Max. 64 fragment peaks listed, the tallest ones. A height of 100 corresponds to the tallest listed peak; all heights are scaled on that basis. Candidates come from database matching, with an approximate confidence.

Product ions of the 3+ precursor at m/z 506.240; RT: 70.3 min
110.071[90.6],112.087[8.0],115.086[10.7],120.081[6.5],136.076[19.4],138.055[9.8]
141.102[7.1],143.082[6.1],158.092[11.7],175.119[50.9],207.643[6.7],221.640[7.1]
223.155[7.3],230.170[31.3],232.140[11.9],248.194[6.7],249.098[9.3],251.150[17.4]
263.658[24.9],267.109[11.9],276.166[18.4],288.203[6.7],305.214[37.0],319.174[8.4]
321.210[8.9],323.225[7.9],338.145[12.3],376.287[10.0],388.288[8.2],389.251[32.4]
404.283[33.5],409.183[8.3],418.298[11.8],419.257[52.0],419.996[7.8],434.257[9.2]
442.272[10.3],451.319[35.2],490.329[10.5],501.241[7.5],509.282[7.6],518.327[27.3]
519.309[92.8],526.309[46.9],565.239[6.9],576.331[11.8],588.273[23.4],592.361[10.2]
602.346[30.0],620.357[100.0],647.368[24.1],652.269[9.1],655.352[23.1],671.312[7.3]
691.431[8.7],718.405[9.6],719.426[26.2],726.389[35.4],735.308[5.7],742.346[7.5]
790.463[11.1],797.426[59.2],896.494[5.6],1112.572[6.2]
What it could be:
#1 [TMTpro]-NVEAM[Oxidation]SGM[Oxidation]EGR 99%
Mods: a TMTpro tag on the N-terminus, oxidation on M5 and oxidation on M8 | Chemical formula: C53[13C]7H102N16[15N]2O23S2 | Intensity explained: 23% | Bonds covered: 8 of 10 | Protein match: Troponin I, slow skeletal muscle (TNNI1, P19237) | Residues: 164-174 | Organism: Homo sapiens
Matched peaks:
- b1, 419.257
- y1, 175.119
- intact tag, 305.214
- b2, 518.327
- b3, 647.368
- y6-CH4SO, 588.273
- y2, 232.140
- y1-NH3, 158.092
- a2, 490.329
- b4, 718.405
- y6, 652.269
- imm. R-NH3, 112.087
- y5-CH4SO, 501.241
- y5, 565.239
- y7-CH4SO, 735.308
Probably co-isolated: [TMTpro]-VDTVAAEHLTR (3+), giving y2 276.166, y3 389.251, b2 519.309, y4 526.309, b3 620.357, y5 655.352, b4 719.426, y6 726.389, b5 790.463, y7 797.426, y8 896.494, y10 1112.572

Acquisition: The sample analysed here came from Homo sapiens. The digest was prepared with trypsin. How were the spectra acquired? On Orbitrap Exploris 480, using HCD.